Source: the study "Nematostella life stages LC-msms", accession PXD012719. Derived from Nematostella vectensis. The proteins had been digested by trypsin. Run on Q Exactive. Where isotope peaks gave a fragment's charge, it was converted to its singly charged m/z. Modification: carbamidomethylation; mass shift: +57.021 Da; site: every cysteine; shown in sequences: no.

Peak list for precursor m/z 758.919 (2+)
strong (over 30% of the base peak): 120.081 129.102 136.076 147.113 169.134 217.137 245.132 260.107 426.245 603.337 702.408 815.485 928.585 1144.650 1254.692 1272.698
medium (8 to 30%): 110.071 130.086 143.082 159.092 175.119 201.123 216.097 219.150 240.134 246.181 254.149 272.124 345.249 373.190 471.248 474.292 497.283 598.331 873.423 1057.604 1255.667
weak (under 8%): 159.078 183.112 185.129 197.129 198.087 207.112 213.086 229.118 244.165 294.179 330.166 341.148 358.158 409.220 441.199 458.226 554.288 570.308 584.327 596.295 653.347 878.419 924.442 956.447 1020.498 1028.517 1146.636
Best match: LMQSELLVEEVVK
Probability: 0.99
Modified residues: none
Elemental formula: C67H117N15O22S
Monoisotopic mass: 1515.8218 Da
Backbone bonds with an ion: 11 of 12
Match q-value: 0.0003
From protein: Protein MIX23 (NEMVEDRAFT_v1g244177, A7SBS3)
Taxon: Nematostella vectensis
Matched peaks: 129.102 [y(1)-H2O] | 130.086 [y(1)-NH3] | 147.113 [y(1)] | 198.087 [QS-H2O internal] | 201.123 [VE-CO internal] | 216.097 [QS internal] | 217.137 [a(2)] | 229.118 [VE internal] | 245.132 [b(2)] | 246.181 [y(2)] | 260.107 [MQ internal] | 330.166 [SEL internal] | 345.249 [y(3)] | 358.158 [VEE internal] | 373.190 [b(3)] | 458.226 [QSEL internal] | 471.248 [LVEE internal] | 474.292 [y(4)] | 603.337 [y(5)] | 702.408 [y(6)] | 815.485 [y(7)] | 928.585 [y(8)] | 1057.604 [y(9)] | 1144.650 [y(10)] | 1254.692 [y(11)-H2O] | 1255.667 [y(11)-NH3] | 1272.698 [y(11)]